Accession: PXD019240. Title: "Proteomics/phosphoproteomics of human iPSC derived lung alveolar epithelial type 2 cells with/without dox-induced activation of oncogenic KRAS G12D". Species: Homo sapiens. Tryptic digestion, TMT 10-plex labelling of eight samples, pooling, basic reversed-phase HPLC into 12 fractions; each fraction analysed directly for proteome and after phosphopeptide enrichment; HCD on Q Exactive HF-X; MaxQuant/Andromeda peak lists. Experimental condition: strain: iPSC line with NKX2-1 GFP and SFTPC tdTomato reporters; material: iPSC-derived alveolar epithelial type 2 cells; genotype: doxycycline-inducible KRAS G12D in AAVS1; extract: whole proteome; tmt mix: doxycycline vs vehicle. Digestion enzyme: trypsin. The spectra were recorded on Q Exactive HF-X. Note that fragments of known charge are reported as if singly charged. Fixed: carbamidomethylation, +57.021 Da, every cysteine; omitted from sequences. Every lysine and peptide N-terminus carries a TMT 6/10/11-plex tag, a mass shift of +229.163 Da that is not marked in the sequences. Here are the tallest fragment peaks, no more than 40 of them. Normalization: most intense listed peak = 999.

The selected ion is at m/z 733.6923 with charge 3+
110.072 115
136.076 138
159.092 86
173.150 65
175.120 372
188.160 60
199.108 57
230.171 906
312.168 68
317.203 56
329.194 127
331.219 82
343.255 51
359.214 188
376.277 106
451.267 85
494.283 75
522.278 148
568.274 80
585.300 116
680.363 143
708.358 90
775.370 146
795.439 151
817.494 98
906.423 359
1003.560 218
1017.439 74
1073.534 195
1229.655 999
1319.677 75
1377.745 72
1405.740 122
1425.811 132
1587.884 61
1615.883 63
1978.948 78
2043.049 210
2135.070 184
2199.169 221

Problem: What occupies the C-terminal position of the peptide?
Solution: Residue: arginine (R).

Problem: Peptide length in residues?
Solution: It contains 14 residues.

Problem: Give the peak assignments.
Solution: {"175.12": "y1 +R", "329.19": "y3 +PG", "817.49": "y5 +MK", "1003.56": "y7 +GE", "1229.66": "y9 +PE", "359.21": "b1 +E", "522.28": "b2 +Y", "708.36": "b3 +W", "312.17": "y3-NH3", "906.42": "b5-CH4SO", "331.22": "a1", "494.28": "a2", "680.36": "a3", "136.08": "immonium Y", "159.09": "immonium W", "230.17": "cleaved tag"}

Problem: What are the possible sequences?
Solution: EYWM(+15.99)DPEGEMKPGR, probability 99%

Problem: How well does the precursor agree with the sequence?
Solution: The error is +0.4 ppm relative to the theoretical m/z of 733.6920.

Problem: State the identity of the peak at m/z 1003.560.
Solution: m/z 1003.560: y7, the last 7 residues (GEMKPGR), charge 1+.